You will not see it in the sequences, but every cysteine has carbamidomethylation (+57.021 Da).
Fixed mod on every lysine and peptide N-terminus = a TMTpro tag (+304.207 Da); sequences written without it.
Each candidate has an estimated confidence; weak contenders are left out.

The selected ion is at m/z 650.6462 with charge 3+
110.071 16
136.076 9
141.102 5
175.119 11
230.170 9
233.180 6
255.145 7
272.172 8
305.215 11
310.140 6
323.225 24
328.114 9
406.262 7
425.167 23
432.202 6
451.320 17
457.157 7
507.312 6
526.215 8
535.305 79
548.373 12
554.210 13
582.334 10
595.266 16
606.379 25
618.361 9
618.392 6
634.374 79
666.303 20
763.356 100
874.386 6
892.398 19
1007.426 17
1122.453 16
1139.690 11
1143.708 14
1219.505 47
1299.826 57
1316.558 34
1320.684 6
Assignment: TEVPPDDEPAYCPR (99%)
Elemental formula: C78[13C]7H129N19[15N]2O29S
Calculated monoisotopic mass: 1948.9161 Da
Explained intensity: 73%
Bonds covered: 13 of 13
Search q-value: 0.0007
Stretches of unproven order: none
Peak identities:
136.076: imm. Y
175.119: y(1)
255.145: y(2)-17
272.172: y(2)
305.215: intact tag
310.140: int PPD
328.114: int PDD
406.262: b(1)
425.167: int PPDD
432.202: y(3)
457.157: int PDDE
507.312: a(2)
535.305: b(2)
554.210: int PPDDE
595.266: y(4)
606.379: a(3)
634.374: b(3)
666.303: y(5)
763.356: y(6)
874.386: y(7)-18
892.398: y(7)
1007.426: y(8)
1122.453: y(9)
1219.505: y(10)
1316.558: y(11)

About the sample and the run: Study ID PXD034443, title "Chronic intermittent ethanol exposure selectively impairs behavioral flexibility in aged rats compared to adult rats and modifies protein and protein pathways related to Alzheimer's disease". The sample material stems from Rattus norvegicus. Conditions of this sample: material: hippocampus; time: aged (70 weeks old at start); tmt mix: ethanol gavage and water gavage rats; fraction: 2. Enzyme: trypsin. Note that the instrument was Q Exactive HF.